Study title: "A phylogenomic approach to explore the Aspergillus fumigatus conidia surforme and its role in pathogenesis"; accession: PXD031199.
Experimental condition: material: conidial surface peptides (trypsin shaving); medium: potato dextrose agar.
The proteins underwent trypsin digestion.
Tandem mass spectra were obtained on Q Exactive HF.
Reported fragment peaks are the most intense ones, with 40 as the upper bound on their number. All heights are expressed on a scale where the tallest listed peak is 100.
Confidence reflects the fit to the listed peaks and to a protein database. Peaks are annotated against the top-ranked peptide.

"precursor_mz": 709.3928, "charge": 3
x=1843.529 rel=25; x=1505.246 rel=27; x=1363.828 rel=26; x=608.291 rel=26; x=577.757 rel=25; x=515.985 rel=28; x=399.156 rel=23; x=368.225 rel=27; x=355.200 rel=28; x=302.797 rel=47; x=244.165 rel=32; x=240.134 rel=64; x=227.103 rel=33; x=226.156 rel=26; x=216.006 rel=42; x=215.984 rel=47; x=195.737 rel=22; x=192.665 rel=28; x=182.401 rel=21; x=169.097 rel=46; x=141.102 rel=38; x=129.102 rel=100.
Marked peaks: {"y2+": 244.165, "b2+": 169.097, "b3+": 240.134, "b4+": 368.225, "y1-H2O+": 129.102, "y2-H2O+": 226.156, "a2+": 141.102, "int PEK": 355.200}
Best candidate: APAKPAAPAAEPEAQPEKKPK [60%]
Measured neutral mass: 2125.157 Da